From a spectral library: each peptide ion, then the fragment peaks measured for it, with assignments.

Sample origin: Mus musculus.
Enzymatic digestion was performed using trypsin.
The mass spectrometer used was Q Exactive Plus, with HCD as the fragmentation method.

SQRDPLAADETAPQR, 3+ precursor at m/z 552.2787
> 115.051|13
> 120.081|15
> 129.103|49
> 130.087|17
> 136.076|49
> 143.082|9
> 147.113|29
> 157.061|25
> 157.134|7
> 159.077|14
> 169.097|8
> 174.088|9
> 175.119|50 "y1"
> 183.113|14
> 183.149|10
> 185.057|18
> 185.092|8
> 187.072|14
> 199.072|8 "b2-NH3"
> 200.140|11
> 200.619|21 "y3++"
> 202.082|100
> 203.121|8
> 210.026|9
> 213.087|10
> 216.099|28 "b2"
> 217.082|10
> 226.119|9
> 228.135|8
> 230.129|13
> 231.115|23
> 232.141|12
> 245.077|13
> 248.140|15
> 250.119|11
> 258.107|8 "int AAD"
> 259.110|8
> 266.162|14
> 272.172|37
> 278.115|25
> 284.172|30
> 320.124|11
> 335.188|33
> 349.186|11 "b6++"
> 365.146|16
> 366.160|12
> 370.707|21
> 383.206|14 "y3-NH3"
> 384.705|15 "b7++"
> 387.165|12
> 400.231|68 "y3"
> 406.225|12
> 415.215|7
> 432.217|9
> 451.730|21
> 456.189|18
> 459.227|16
> 462.163|13
> 471.269|37 "y4"
> 487.224|19 "b4"
> 494.255|18
> 494.751|20
> 496.941|10
> 511.302|17
> 512.266|96
> 520.631|30
> 526.636|19
> 539.300|8
> 543.327|90
> 543.796|41
> 561.338|8
> 572.316|56 "y5"
> 584.280|14 "b5"
> 592.277|11
> 614.361|16
> 625.350|34
> 669.367|10 "a6"
> 676.333|7
> 678.344|8
> 683.351|10 "y6-H2O"
> 692.350|11
> 697.364|33 "b6"
> 701.386|52
> 702.379|12
> 724.398|12
> 739.393|41
> 768.401|35 "b7"
> 811.447|7 "a8"
> 816.386|37 "y7"
> 829.452|41
> 839.432|21 "b8"
> 877.369|12
> 887.434|23
> 891.440|12
> 892.432|8
> 902.458|43
> 954.472|15 "b9"
> 955.462|8
> 958.466|11 "y9"
> 1027.467|8
How sure: almost certain

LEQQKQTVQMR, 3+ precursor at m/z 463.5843
> 97.435|21
> 101.072|31 "immonium Q"
> 102.055|17 "immonium E"
> 104.053|9 "immonium M"
> 108.518|7
> 110.072|45
> 115.087|9
> 120.081|60
> 129.066|12
> 129.103|100
> 130.086|35
> 130.096|9
> 136.076|87
> 143.118|24
> 147.113|46
> 175.120|43 "y1"
> 183.113|9
> 197.129|10
> 207.114|13
> 209.091|7
> 210.024|15
> 213.894|6
> 215.139|36 "a2"
> 226.120|8
> 240.134|16
> 243.133|15 "b2"
> 248.159|7
> 249.160|24
> 258.145|10
> 261.155|16
> 272.172|33
> 293.868|7
> 295.655|8
> 307.672|7
> 309.158|6 "y5-NH3++"
> 317.128|14
> 332.195|9
> 359.029|12
> 360.029|24
> 361.025|17
> 400.180|21
> 401.213|7
> 430.087|19
> 434.218|15 "y3"
> 455.222|11
> 473.235|8
> 483.372|8
> 529.938|9
> 531.322|7
> 533.286|12 "y4"
> 561.304|10
> 561.630|8
> 562.768|8
> 564.804|17 "y9-H2O++"
> 565.299|19 "y9-NH3++"
> 590.295|14
> 591.306|8
> 613.816|14
> 627.806|12
> 628.316|8
> 629.308|13
> 629.822|10 "y10-NH3++"
> 634.331|15 "y5"
> 650.297|25
> 675.342|8
> 686.245|8
> 693.301|10
> 696.842|9
> 762.392|11 "y6"
> 890.482|11 "y7"
How sure: almost certain

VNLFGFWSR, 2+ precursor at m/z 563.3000
> 84.045|2
> 84.081|10
> 86.092|2
> 86.097|89 "immonium L/I"
> 87.045|2
> 88.040|2
> 88.817|2
> 88.822|4
> 97.432|9
> 97.438|3
> 101.387|2
> 102.056|5
> 104.053|2
> 110.072|6
> 112.087|2 "immonium R-NH3"
> 116.072|2
> 117.103|2
> 120.081|57 "immonium F"
> 129.102|8
> 130.066|4
> 130.087|7
> 132.081|2
> 136.076|5
> 139.464|2
> 141.102|2
> 146.172|2
> 147.113|9
> 157.134|3
> 159.092|17 "immonium W"
> 169.097|9
> 173.129|4
> 174.058|3
> 175.087|5
> 175.120|11 "y1"
> 183.113|2
> 183.150|4
> 185.129|3
> 186.123|7 "a2"
> 187.108|2
> 191.117|2
> 197.092|17 "b2-NH3"
> 199.181|3
> 200.140|12 "int NL-CO"
> 201.123|4
> 214.119|100 "b2"
> 219.150|3
> 228.135|5 "int NL"
> 233.165|24 "int LF-CO"
> 240.135|3
> 247.144|2
> 248.332|2
> 253.010|3
> 258.146|4
> 261.160|8 "int LF"
> 262.151|4 "y2"
> 276.155|5
> 282.182|10
> 306.157|2
> 310.174|3 "b3-NH3"
> 316.129|7
> 319.184|2
> 327.176|2
> 327.204|15 "b3"
> 330.180|3
> 334.156|5 "int FW"
> 340.187|4
> 369.174|2
> 414.685|2
> 415.195|5
> 429.251|15
> 431.203|5 "y3-NH3"
> 433.241|3
> 447.230|3
> 448.230|8 "y3"
> 463.196|3
> 484.323|2
> 486.293|12
> 594.299|4
> 595.301|10 "y4"
> 626.327|3
> 631.392|2
> 632.398|3
> 652.321|76 "y5"
> 713.866|2
> 728.417|6
> 782.372|2 "y6-NH3"
> 799.241|3
> 799.390|74 "y6"
> 806.450|3
> 865.474|5
> 908.363|3
> 912.472|40 "y7"
> 941.451|2
> 1013.551|3
> 1026.514|12 "y8"
> 1028.482|2
> 1037.483|3
How sure: almost certain

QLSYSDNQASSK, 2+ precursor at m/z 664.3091
> 97.436|20
> 118.053|5
> 129.067|6
> 129.103|18 "y1-H2O"
> 130.087|8 "y1-NH3"
> 136.066|6
> 136.076|46 "immonium Y"
> 147.113|9 "y1"
> 157.373|5
> 158.092|7
> 175.119|15
> 183.534|5
> 196.145|13
> 197.129|15
> 201.123|6
> 214.155|40 "a2"
> 223.108|9
> 224.139|10 "b2-H2O"
> 234.146|8 "y2"
> 242.151|14 "b2"
> 255.407|6
> 258.110|6
> 312.157|9 "b3-NH3"
> 321.178|8 "y3"
> 329.182|8 "b3"
> 362.205|7
> 428.037|6
> 439.203|7
> 491.219|6 "y9-H2O++"
> 495.202|9
> 495.267|95
> 537.360|6
> 551.328|100
> 600.374|13
> 607.392|58
> 634.314|8 "y6"
> 646.308|8
> 646.800|11
> 655.305|26 "prec-H2O++"
> 673.626|7
> 749.344|8 "y7"
> 787.439|8
> 836.374|34 "y8"
> 932.447|7
> 999.433|12 "y9"
> 1000.461|7
> 1086.469|35 "y10"
How sure: highly likely